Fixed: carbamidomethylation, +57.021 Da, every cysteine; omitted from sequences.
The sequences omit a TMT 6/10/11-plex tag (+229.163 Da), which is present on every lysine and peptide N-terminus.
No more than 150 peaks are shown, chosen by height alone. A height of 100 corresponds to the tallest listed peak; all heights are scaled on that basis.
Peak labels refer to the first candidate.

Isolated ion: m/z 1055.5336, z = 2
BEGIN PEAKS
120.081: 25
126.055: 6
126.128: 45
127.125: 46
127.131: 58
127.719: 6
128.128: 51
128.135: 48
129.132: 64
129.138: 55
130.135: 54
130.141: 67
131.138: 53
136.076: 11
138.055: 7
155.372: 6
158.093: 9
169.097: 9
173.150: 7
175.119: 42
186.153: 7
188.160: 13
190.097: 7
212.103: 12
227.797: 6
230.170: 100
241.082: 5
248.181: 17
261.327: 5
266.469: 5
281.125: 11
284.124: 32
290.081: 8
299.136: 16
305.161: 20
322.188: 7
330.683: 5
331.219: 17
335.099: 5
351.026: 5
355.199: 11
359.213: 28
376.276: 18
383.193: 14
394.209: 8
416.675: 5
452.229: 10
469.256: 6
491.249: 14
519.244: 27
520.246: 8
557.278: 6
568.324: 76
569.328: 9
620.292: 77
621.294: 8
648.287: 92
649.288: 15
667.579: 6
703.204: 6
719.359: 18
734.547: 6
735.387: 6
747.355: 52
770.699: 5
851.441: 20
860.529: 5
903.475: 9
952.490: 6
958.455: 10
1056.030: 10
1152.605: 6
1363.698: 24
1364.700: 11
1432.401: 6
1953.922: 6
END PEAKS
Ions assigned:
  175.12 y1
  322.19 y2
  469.26 y3
  568.32 y4
  851.44 y7
  952.49 y8
  1152.61 y10
  1363.70 y12
  359.21 b1
  519.24 b2
  648.29 b3
  747.36 b4
  958.46 b6
  158.09 y1-NH3
  305.16 y2-NH3
  452.23 y3-NH3
  331.22 a1
  491.25 a2
  620.29 a3
  719.36 a4
  169.10 internal PA
  212.10 internal PN
  281.13 internal PNS-H2O
  284.12 internal PAD
  290.08 internal CE
  299.14 internal PNS
  383.19 internal PADV
  120.08 imm F
  230.17 whole tag
  126.13 reporter ion
  127.13 reporter ion
  127.13 reporter ion
  128.13 reporter ion
  128.14 reporter ion
  129.13 reporter ion
  129.14 reporter ion
  130.14 reporter ion
  130.14 reporter ion
  131.14 reporter ion
  520.25 b2 M+1
  569.33 y4 M+1
  621.29 a3 M+1
  649.29 b3 M+1
  1364.70 y12 M+1
Matches:
  ECEVPNSLTPADVFFR (prob. 99%)
Modified residues: only the fixed ones | Elemental formula: C91[13C]4H145N22[15N]O29S | Matched intensity: 85% | Bond coverage: 11 of 15 | Protein: Nuclear pore complex protein Nup133 (Nup133, Q8R0G9) | Location: 675-690 | Precursor neutral mass: 2109.053 Da | Residues whose order the peaks leave open: P5-N6, S7-L8, P10-D12

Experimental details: The sample comes from Mus musculus. The protease used was trypsin. Mass spectrometer used: Orbitrap Fusion Lumos.